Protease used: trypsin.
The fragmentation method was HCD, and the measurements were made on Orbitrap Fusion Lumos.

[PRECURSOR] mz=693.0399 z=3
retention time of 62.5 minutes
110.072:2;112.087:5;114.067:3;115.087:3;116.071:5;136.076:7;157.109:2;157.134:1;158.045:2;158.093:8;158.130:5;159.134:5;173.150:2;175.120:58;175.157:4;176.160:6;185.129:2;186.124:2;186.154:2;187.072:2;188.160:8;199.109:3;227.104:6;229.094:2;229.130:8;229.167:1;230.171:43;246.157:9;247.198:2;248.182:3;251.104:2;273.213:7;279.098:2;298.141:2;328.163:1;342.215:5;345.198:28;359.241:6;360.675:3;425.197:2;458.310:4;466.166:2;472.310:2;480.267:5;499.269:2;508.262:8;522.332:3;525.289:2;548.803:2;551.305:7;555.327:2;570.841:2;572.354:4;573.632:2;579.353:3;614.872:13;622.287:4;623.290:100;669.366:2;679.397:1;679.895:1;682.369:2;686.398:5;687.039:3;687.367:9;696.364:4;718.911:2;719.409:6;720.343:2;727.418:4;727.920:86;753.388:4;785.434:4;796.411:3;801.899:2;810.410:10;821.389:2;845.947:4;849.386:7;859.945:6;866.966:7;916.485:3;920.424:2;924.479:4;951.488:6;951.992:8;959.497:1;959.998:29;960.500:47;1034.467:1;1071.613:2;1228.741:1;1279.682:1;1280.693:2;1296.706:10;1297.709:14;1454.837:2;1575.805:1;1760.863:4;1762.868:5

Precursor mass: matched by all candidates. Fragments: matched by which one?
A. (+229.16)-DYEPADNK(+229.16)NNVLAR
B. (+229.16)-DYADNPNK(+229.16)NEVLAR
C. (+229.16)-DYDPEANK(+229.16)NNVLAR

C

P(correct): 99%
Fragment ions: 112.087 [immonium R-NH3] | 136.076 [immonium Y] | 157.109 [y1-H2O] | 157.134 [internal LA-CO] | 158.093 [y1-NH3] | 175.120 [y1] | 185.129 [internal LA] | 199.109 [internal PE-CO] | 227.104 [internal PE] | 229.094 [internal NN] | 229.130 [y2-NH3] | 230.171 [tag ion] | 246.157 [y2] | 251.104 [internal YD-CO] | 279.098 [internal YD] | 298.141 [internal PEA] | 328.163 [internal NNV] | 342.215 [y3-NH3] | 345.198 [b1] | 359.241 [y3] | 458.310 [y4] | 472.310 [internal NK(+229.16)] | 480.267 [a2] | 508.262 [b2] | 522.332 [y7 2+] | 555.327 [y5-NH3] | 570.841 [y8-NH3 2+] | 572.354 [y5] | 579.353 [y8 2+] | 614.872 [y9 2+] | 623.290 [b3] | 669.366 [y6-NH3] | 679.397 [y10 2+] | 679.895 [y10 2+ isotope] | 686.398 [y6] | 687.039 [parent-H2O 3+] | 687.367 [parent-NH3 3+] | 696.364 [b8 2+] | 718.911 [y11-H2O 2+] | 719.409 [y11-NH3 2+] | 720.343 [b4] | 727.920 [y11 2+] | 753.388 [b9 2+] | 785.434 [y12 2+] | 801.899 [b10-NH3 2+] | 810.410 [b10 2+] | 821.389 [a5] | 849.386 [b5] | 859.945 [b11 2+] | 866.966 [y13 2+] | 916.485 [b12 2+] | 920.424 [b6] | 1034.467 [b7] | 1228.741 [y9] | 1454.837 [y11]